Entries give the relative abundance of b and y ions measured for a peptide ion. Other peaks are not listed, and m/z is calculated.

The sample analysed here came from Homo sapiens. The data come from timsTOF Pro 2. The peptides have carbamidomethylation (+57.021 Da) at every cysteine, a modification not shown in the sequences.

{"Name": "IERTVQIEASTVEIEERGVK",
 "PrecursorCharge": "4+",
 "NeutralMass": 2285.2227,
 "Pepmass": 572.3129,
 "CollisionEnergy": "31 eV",
 "mz_array": [243.13,303.20,359.20,364.21,399.24,420.75,459.30,480.26,485.27,500.28,529.80,564.31,580.32,588.35,599.35,614.83,623.84,659.35,717.39,723.88,727.41,728.89,780.42,785.43,830.47,840.49,844.45,914.47,944.50,959.52,969.54,992.52,1040.57,1058.58,1070.57,1127.61,1159.63,1228.65,1246.66,1317.70,1327.72,1446.74],
 "intensity_array": [18,18,17,56,25,27,15,18,25,26,27,9,48,16,69,18,39,52,25,56,100,25,23,14,26,22,37,5,11,32,18,5,7,18,7,12,12,9,4,9,5,15],
 "annotation": ["b(2)+","y(3)+","y(6)++","b(6)++","b(3)+","b(7)++","y(4)+","y(8)++","b(8)++","b(4)+","y(9)++","b(10)++","y(10)++","y(5)+","b(5)+","b(11)++","y(11)++","y(12)++","y(6)+","y(13)++","b(6)+","b(13)++","y(14)++","b(14)++","y(7)+","b(7)+","y(15)++","b(16)++","y(17)++","y(8)+","b(8)+","b(17)++","b(9)+","y(9)+","b(19)++","b(10)+","y(10)+","b(11)+","y(11)+","y(12)+","b(12)+","y(13)+"]}

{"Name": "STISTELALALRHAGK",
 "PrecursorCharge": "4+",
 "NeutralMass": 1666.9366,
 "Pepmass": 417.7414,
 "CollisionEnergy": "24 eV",
 "mz_array": [376.73,389.20,468.79,525.33,589.85,681.42,752.45,936.57],
 "intensity_array": [100,68,55,99,74,40,42,42],
 "annotation": ["y(7)++","b(4)+","y(9)++","y(10)++","y(11)++","y(6)+","y(7)+","y(9)+"]}

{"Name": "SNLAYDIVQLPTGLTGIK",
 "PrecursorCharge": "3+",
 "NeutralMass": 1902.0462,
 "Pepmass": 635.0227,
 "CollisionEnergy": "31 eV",
 "mz_array": [202.08,315.17,317.22,345.21,386.20,393.74,418.27,450.28,514.31,549.27,588.37,620.39,664.29,689.42,759.43,777.38,786.47,876.45,899.56,1004.50,1027.61,1117.59,1126.68,1239.77,1354.79,1372.71],
 "intensity_array": [8,16,8,6,21,12,6,9,7,16,20,5,11,11,5,17,100,11,25,13,8,7,5,3,1,3],
 "annotation": ["b(2)+","b(3)+","y(3)+","y(7)++","b(4)+","y(8)++","y(4)+","y(9)++","y(10)++","b(5)+","y(6)+","y(12)++","b(6)+","y(7)+","y(14)++","b(7)+","y(8)+","b(8)+","y(9)+","b(9)+","y(10)+","b(10)+","y(11)+","y(12)+","y(13)+","b(13)+"]}

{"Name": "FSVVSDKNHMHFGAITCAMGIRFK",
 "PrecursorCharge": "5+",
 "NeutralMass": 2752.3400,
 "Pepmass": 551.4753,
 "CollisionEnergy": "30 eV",
 "mz_array": [235.11,282.19,294.18,334.18,411.74,450.28,491.75,542.28,563.37,620.39,634.34,662.85,715.34,743.85,751.43,779.37,804.91,822.47,870.43,877.44,938.96,982.50,1083.54,1196.63,1282.60,1324.69],
 "intensity_array": [52,51,57,81,56,51,45,81,82,93,57,55,30,60,61,76,78,43,84,38,100,59,21,28,6,71],
 "annotation": ["b(2)+","y(4)++","y(2)+","b(3)+","y(7)++","y(3)+","y(8)++","y(9)++","y(4)+","y(5)+","y(11)++","y(12)++","b(12)++","b(13)++","y(6)+","b(14)++","y(14)++","y(7)+","y(15)++","b(8)+","y(16)++","y(8)+","y(9)+","y(10)+","b(11)+","y(12)+"]}

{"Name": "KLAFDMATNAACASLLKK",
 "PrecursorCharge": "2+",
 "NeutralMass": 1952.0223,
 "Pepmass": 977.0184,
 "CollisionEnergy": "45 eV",
 "mz_array": [242.19,275.21,313.22,575.32,706.36,1063.52,1134.56,1365.63],
 "intensity_array": [97,100,72,75,91,67,58,70],
 "annotation": ["b(2)+","y(2)+","b(3)+","b(5)+","b(6)+","b(10)+","b(11)+","b(13)+"]}

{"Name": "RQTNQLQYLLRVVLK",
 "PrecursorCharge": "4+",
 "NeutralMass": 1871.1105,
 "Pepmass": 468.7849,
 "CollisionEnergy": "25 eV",
 "mz_array": [285.17,386.21,420.81,500.26,502.34,566.37,622.91,628.32,727.52,741.40,757.43,840.60,1003.67],
 "intensity_array": [66,57,90,68,100,99,95,70,61,30,60,65,52],
 "annotation": ["b(2)+","b(3)+","y(7)++","b(4)+","y(8)++","y(9)++","y(10)++","b(5)+","y(6)+","b(6)+","b(12)++","y(7)+","y(8)+"]}

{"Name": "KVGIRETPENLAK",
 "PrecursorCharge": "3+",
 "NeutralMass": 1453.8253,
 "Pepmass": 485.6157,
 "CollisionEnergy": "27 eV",
 "mz_array": [218.15,331.23,336.19,445.28,505.79,562.81,585.83,614.34,619.35,654.87,663.87,671.37,784.47,901.46,1010.56,1124.61],
 "intensity_array": [19,20,36,14,25,53,7,100,31,21,47,44,29,14,16,30],
 "annotation": ["y(2)+","y(3)+","y(6)++","y(4)+","b(9)++","b(10)++","y(10)++","y(11)++","b(11)++","b(12)++","y(12)++","y(6)+","b(7)+","y(8)+","b(9)+","b(10)+"]}

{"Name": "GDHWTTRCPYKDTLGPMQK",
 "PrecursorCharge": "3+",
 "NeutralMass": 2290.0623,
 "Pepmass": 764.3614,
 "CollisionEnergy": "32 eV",
 "mz_array": [507.71,560.29,673.37,701.82,759.33,774.42,847.92,854.39,866.40,889.44,894.91,991.48,1008.96,1072.99],
 "intensity_array": [47,64,13,8,32,29,100,58,68,19,39,46,84,65],
 "annotation": ["b(8)++","y(5)+","y(6)+","b(11)++","b(12)++","y(7)+","y(14)++","b(7)+","b(14)++","y(8)+","b(15)++","y(16)++","b(17)++","b(18)++"]}

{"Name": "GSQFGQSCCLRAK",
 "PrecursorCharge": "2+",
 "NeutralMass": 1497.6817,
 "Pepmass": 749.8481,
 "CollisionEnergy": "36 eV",
 "mz_array": [273.12,374.25,420.19,477.21,487.34,605.27,647.37,807.40,852.33,894.43,1022.49,1079.51,1226.58,1281.55],
 "intensity_array": [84,100,40,67,87,63,57,43,34,69,35,60,41,47],
 "annotation": ["b(3)+","y(3)+","b(4)+","b(5)+","y(4)+","b(6)+","y(5)+","y(6)+","b(8)+","y(7)+","y(8)+","y(9)+","y(10)+","b(11)+"]}

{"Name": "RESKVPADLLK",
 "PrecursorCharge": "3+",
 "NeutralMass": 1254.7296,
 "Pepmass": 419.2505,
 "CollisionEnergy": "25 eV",
 "mz_array": [260.20,300.68,328.70,349.20,373.18,373.28,442.24,488.31,501.28,555.32,559.34,600.35,656.40,755.47,883.46],
 "intensity_array": [35,69,64,48,19,42,49,35,86,47,26,61,100,26,25],
 "annotation": ["y(2)+","b(5)++","y(6)++","b(6)++","b(3)+","y(3)+","b(8)++","y(4)+","b(4)+","b(10)++","y(5)+","b(5)+","y(6)+","y(7)+","b(8)+"]}

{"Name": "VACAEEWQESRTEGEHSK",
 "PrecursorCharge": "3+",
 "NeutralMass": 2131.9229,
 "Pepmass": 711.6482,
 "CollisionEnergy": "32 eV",
 "mz_array": [331.14,371.20,531.22,557.27,644.30,660.27,737.34,787.36,801.86,866.38,901.90,981.92,1017.43,1287.59],
 "intensity_array": [69,34,23,54,53,51,43,14,49,66,48,75,100,27],
 "annotation": ["b(3)+","y(3)+","b(5)+","y(5)+","y(11)++","b(6)+","y(12)++","y(7)+","y(13)++","y(14)++","y(15)++","y(16)++","y(17)++","y(11)+"]}

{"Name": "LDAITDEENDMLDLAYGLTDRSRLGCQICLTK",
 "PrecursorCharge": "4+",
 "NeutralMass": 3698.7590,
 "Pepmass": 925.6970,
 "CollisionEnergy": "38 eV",
 "mz_array": [229.12,300.16,361.24,413.24,514.29,629.31,746.40,854.44,1001.44,1113.08,1226.56,1536.23],
 "intensity_array": [85,59,35,54,51,84,100,34,63,65,71,63],
 "annotation": ["b(2)+","b(3)+","y(3)+","b(4)+","b(5)+","b(6)+","y(12)++","y(14)++","b(9)+","y(19)++","b(22)++","y(26)++"]}